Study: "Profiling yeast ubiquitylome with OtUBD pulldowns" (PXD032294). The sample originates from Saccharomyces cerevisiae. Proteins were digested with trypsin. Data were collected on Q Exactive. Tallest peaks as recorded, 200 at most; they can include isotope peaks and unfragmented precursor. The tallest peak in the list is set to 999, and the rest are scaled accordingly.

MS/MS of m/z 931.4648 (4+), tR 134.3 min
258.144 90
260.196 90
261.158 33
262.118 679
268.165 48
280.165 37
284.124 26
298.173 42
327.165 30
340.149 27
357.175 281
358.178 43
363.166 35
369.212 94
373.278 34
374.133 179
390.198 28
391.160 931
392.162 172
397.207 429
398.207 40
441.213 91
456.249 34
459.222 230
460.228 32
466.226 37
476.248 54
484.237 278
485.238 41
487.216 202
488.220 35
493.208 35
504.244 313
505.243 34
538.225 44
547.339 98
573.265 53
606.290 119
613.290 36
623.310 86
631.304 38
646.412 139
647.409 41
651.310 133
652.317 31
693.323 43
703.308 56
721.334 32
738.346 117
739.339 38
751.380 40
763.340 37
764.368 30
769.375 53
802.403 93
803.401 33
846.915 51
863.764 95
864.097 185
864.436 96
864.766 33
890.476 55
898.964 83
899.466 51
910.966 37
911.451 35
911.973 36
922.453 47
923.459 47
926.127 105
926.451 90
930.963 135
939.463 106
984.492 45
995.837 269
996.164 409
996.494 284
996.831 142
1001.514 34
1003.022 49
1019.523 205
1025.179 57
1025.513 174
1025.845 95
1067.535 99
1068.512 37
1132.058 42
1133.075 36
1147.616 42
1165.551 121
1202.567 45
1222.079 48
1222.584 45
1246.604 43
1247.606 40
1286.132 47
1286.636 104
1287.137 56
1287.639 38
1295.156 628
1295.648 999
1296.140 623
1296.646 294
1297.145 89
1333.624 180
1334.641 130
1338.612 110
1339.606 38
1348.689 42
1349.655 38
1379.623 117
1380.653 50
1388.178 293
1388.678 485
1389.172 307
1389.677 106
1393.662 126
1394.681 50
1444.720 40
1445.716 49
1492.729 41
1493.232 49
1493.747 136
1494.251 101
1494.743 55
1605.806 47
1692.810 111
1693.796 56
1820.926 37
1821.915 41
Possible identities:
  FNELFSPIGEPTQEEALKSEQSNKEEDVSSLIK (99%)
Elemental formula: C162H256N40O60; Bonds covered: 23 of 32; Taxon: Saccharomyces cerevisiae; Measured neutral mass: 3721.830 Da
Interpreted peaks:
260.196,y2+
373.278,y3+
547.339,y5+
646.412,y6+
890.476,y8+
1019.523,y9+
1147.616,y10+
1348.689,y12+
1605.806,y14+
1692.810,y15+
846.915,y15++
1820.926,y16+
910.966,y16++
1003.022,y18++
1067.535,y19++
1132.058,y20++
1246.604,y22++
1295.156,y23++
863.764,y23+++
1388.178,y25++
1444.720,y26++
995.837,y27+++
262.118,b2+
391.160,b3+
504.244,b4+
651.310,b5+
738.346,b6+
1001.514,y9-H2O+
1286.132,y23-H2O++
1286.636,y23-NH3++
374.133,b3-NH3+
487.216,b4-NH3+
363.166,a3+
476.248,a4+
258.144,KE internal
261.158,LF internal
268.165,PIG internal
280.165,SPI-H2O internal
284.124,GEP internal
298.173,SPI internal
327.165,PTQ internal
357.175,NEL internal
390.198,ELF internal
397.207,PIGE internal
358.178,NEL internal isotope
392.162,b3+ isotope
398.207,PIGE internal isotope
488.220,b4-NH3+ isotope
505.243,b4+ isotope
652.317,b5+ isotope
864.097,y23+++ isotope
864.436,y23+++ 2nd isotope
864.766,y23+++ 3rd isotope
996.164,y27+++ isotope
996.494,y27+++ 2nd isotope
996.831,y27+++ 3rd isotope
1287.137,y23-NH3++ isotope
1287.639,y23-NH3++ 2nd isotope
1295.648,y23++ isotope
1296.140,y23++ 2nd isotope
1296.646,y23++ 3rd isotope
1388.678,y25++ isotope
1389.172,y25++ 2nd isotope
1389.677,y25++ 3rd isotope
1821.915,y16+ isotope